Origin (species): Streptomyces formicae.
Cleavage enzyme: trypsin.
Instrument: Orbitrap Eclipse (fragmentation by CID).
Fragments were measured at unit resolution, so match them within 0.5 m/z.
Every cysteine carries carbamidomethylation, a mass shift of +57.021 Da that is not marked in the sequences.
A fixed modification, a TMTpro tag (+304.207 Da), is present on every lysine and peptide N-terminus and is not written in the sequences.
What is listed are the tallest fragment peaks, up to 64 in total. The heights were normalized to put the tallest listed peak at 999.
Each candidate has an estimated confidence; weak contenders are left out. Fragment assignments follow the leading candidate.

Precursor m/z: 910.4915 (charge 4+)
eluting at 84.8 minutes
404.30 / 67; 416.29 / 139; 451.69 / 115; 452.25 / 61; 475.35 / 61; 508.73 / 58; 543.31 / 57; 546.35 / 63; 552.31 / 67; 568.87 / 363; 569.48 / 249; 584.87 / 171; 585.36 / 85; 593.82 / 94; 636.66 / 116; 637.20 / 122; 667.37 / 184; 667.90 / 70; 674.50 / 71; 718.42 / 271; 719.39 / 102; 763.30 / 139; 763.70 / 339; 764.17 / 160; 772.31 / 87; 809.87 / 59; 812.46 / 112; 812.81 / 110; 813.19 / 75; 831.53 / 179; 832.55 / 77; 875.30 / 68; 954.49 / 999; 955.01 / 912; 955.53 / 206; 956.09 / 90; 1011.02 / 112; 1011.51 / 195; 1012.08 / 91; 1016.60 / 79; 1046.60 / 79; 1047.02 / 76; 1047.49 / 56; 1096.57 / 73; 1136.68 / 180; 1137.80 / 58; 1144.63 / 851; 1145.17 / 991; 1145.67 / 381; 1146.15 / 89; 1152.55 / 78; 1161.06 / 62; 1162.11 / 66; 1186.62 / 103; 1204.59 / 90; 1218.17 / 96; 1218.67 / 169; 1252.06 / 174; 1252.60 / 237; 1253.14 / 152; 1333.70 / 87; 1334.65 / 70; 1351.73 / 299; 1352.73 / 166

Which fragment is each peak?
1136.68 is y7 | 568.87 is y7++ | 954.49 is y14++ | 1011.51 is y15++ +I | 1096.57 is y17++ +VA | 1144.63 is y18++ +P | 763.70 is y18+++ | 1218.17 is y19++ +F | 812.46 is y19+++ | 404.30 is b1 +V | 475.35 is b2 +A | 546.35 is b3 +A | 718.42 is b5 +GD | 831.53 is b6 +I | 416.29 is b6++ | 1016.60 is b8 +AN | 1204.59 is b10 +ST | 1351.73 is b11 +F | 809.87 is b14++ +PVA | 1252.60 is b22++ | 585.36 is b4-H2O | 1186.62 is b10-H2O | 1333.70 is b11-H2O | 719.39 is b5 isotope | 832.55 is b6 isotope | 1137.80 is y7 isotope | 1352.73 is b11 isotope

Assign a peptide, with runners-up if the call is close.
VAAGDIANSTFPVAIPGHSDYDPYGVLKR
Conf.: 0.99
Runners-up: -